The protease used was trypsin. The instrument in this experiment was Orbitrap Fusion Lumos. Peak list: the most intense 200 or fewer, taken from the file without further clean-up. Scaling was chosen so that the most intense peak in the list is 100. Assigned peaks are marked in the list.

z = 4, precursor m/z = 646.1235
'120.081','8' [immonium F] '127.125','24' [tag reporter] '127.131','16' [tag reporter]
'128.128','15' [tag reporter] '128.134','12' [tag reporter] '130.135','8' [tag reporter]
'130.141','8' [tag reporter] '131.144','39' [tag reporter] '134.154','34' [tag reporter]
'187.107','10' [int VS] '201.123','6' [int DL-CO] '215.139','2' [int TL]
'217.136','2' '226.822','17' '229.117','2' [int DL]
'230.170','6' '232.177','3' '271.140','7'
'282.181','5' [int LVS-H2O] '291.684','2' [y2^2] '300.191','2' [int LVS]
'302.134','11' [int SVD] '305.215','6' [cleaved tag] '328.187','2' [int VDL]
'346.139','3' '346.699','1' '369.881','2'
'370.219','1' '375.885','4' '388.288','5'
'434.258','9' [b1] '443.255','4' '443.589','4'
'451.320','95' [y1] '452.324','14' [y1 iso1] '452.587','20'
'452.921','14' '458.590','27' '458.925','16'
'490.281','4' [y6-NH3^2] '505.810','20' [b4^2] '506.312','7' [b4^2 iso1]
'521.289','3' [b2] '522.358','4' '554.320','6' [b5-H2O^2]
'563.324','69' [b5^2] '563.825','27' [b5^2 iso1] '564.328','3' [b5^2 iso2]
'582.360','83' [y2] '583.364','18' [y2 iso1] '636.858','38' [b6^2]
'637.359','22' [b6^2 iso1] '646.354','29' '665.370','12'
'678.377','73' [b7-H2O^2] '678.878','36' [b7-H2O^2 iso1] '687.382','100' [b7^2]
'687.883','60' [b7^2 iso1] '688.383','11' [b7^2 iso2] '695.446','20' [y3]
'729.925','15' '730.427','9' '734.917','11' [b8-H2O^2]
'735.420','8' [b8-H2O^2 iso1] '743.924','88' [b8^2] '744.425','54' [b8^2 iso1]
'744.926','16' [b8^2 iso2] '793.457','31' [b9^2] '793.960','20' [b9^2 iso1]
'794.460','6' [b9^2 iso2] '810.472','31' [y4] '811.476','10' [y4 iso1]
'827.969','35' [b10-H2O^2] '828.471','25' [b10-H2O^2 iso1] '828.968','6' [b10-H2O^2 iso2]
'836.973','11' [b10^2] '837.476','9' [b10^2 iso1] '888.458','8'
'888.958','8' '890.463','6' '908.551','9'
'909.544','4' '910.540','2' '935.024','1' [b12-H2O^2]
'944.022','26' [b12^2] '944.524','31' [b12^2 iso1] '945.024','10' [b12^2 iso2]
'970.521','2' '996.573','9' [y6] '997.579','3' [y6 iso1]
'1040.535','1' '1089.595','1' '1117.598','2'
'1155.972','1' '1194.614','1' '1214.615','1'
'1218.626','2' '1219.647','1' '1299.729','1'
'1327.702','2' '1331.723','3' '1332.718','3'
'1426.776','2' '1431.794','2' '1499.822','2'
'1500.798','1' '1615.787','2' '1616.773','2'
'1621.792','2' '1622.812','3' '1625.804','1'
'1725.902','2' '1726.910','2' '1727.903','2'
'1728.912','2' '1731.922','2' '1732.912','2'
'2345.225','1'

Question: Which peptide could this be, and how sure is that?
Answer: [+304.2071]-ESGK[+304.2071]DFTLVSVDLMK[+304.2071], 0.99

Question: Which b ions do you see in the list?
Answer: b1, b2, b4, b5, b6, b7, b8, b9, b10 and b12.